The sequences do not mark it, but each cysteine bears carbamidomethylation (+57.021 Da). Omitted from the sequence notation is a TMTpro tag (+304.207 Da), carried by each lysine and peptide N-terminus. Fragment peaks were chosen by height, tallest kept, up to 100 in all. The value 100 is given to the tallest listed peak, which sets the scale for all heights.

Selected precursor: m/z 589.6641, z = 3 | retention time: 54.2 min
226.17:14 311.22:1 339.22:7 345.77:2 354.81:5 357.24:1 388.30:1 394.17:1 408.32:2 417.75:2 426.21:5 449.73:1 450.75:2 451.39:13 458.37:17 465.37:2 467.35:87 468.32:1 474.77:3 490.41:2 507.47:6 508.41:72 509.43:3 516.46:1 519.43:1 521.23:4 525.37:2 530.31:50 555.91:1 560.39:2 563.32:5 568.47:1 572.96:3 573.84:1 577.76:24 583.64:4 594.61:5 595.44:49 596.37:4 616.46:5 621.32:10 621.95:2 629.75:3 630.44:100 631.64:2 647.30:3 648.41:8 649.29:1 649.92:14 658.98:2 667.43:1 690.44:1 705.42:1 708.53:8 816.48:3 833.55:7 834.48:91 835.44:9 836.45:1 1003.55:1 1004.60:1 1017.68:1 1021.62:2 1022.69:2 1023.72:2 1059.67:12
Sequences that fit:
1. DVEGEPQLSGK	99%
Formula: C64[13C]14H129N15[15N]4O26
Monoisotopic mass: 1765.9707 Da
Intensity explained: 85%
Cleavages seen: 6 of 10
Protein match: Nucleotide-binding protein DEJ46_16075 (DEJ46_16075, A0A5P2AW74)
Residues: 80-90
Taxon: Streptomyces venezuelae
Neutral mass: 1765.970 Da
Peptide ends: one end was not made by the enzyme
Annotation: 226.17 y(1)^2, 354.81 y(4)^2, 417.75 b(5)^2, 451.39 y(1), 458.37 y(6)-H2O^2, 467.35 y(6)^2, 490.41 y(2)-H2O, 508.41 y(2), 509.43 y(2) iso1, 530.31 b(7)^2, 560.39 y(8)^2, 577.76 b(8)-H2O^2, 595.44 y(3), 596.37 y(3) iso1, 621.32 b(9)-H2O^2, 630.44 b(9)^2 or b(3)-H2O, 648.41 b(3), 649.29 b(3) iso1, 649.92 b(10)-H2O^2, 708.53 y(4), 816.48 b(5)-H2O, 834.48 b(5), 835.44 b(5) iso1, 1059.67 b(7)

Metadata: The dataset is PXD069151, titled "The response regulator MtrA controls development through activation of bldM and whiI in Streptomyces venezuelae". The sample originates from Streptomyces venezuelae. For digestion, trypsin was used. The measurements used Orbitrap Eclipse as the mass spectrometer and CID for fragmentation. Expect fragment mass errors of up to 0.5 m/z.